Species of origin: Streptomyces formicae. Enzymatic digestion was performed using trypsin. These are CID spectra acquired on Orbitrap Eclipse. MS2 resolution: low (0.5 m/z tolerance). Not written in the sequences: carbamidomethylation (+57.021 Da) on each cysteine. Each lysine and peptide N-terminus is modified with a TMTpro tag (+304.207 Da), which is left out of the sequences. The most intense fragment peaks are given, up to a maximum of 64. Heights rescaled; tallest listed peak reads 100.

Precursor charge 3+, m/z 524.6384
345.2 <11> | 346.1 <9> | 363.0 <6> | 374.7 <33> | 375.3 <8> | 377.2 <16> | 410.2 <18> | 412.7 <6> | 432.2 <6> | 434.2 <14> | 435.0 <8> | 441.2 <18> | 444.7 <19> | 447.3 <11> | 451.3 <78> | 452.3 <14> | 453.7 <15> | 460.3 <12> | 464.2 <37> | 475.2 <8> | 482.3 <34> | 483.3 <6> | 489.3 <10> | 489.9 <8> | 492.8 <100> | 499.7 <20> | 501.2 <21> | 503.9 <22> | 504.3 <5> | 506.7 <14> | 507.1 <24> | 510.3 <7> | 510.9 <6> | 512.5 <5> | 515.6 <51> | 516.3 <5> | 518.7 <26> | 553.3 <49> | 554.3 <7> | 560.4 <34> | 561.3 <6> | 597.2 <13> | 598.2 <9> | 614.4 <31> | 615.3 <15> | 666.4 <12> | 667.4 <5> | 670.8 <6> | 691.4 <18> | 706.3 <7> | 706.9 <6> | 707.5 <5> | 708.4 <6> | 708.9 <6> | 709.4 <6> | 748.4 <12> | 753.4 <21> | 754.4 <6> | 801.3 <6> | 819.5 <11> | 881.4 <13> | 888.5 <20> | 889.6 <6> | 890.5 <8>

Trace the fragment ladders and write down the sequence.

The precursor has m/z 524.6384 and charge 3+, which gives a neutral mass of 1570.893 Da.

y series from the C-terminal end, starting value H2O + H+ (19.018):
y(n) 345.2: +326.2 = possibly Y + Y
y(n) 482.3: +137.1 = H
y(n) 553.3: +71.0 = A
y(n) 666.4: +113.1 = L/I
y(n) 753.4: +87.0 = S
y(n) 881.4: +128.0 = possibly Q, or A + G
From the last y ion to the intact peptide (MH+): 690.5 = a gap that this step does not resolve

The b ions, taken from the N-terminus, build up from a proton (1.007):
b2 447.3: +446.3 = possibly A + A, after taking off the terminal +304.21
b3 560.4: +113.1 = L/I
b4 691.4: +131.0 = M
b5 748.4: +57.0 = G
b6 819.5: +71.1 = A

So far the sequence reads {446.3}LMGASLAH{326.2}, with masses in place of the unread parts. L stands for leucine or isoleucine, which have the same mass.

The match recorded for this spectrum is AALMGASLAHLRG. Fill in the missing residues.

446.3 Da is (+304.21)-AA, whose residues add up to 446.281.
326.2 Da is LRG, whose residues add up to 326.207.
Total: 1570.894 Da calculated, 1570.893 Da from the precursor.

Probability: 99%
Peak annotations: y3 at 345.2, b5++ at 374.7, y7++ at 377.2, b6++ at 410.2, y8++ at 412.7, y9++ at 441.2, b7-H2O++ at 444.7, b2 at 447.3, b7++ at 453.7, y4-H2O at 464.2, y4 at 482.3, y4 M+1 at 483.3, y10++ at 506.7, b8++ at 510.3, parent-H2O+++ at 518.7, y5 at 553.3, b3 at 560.4, b3 M+1 at 561.3, b10++ at 614.4, y6 at 666.4, y6 M+1 at 667.4, b11++ at 670.8, b4 at 691.4, b5 at 748.4, y7 at 753.4, y7 M+1 at 754.4, b6 at 819.5, y9 at 881.4, b7-H2O at 888.5, b7-H2O M+1 at 889.6